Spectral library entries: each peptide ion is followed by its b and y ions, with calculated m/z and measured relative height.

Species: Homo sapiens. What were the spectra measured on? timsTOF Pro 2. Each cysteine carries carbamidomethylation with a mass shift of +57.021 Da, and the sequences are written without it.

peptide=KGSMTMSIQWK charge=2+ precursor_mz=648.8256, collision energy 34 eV
1168.549/476 "y10"
1150.538/460 "b10"
1111.527/365 "y9"
1024.495/175 "y8"
964.459/651 "b9"
893.455/175 "y7"
836.400/381 "b8"
792.407/333 "y6"
723.316/413 "b7"
661.367/841 "y5"
636.284/175 "b6"
574.335/317 "y4"
505.244/793 "b5"
461.251/619 "y3"
333.192/1000 "y2"

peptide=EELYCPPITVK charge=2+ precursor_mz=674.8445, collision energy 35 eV
1090.597/252 "y9"
977.512/74 "y8"
814.449/1000 "y7"
792.323/370 "b6"
654.419/771 "y6"
557.366/244 "y5"
535.240/170 "b4"
372.177/763 "b3"
347.229/415 "y3"
259.092/89 "b2"

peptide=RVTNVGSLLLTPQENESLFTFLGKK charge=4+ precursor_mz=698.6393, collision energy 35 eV
1412.742/137 "y12"
1283.699/137 "y11"
1169.656/753 "y10"
1154.689/384 "b11"
1053.641/781 "b10"
983.038/370 "y17++"
953.582/438 "y8"
940.557/712 "b9"
926.496/397 "y16++"
869.954/343 "y15++"
840.498/644 "y7"
827.473/425 "b8"
819.430/575 "y14++"
714.389/726 "b7"
693.429/589 "y6"
627.357/507 "b6"
577.848/521 "b11++"
570.336/178 "b5"
527.324/315 "b10++"
471.267/877 "b4"
470.782/1000 "b9++"
445.313/726 "y4"
414.240/151 "b8++"
332.229/671 "y3"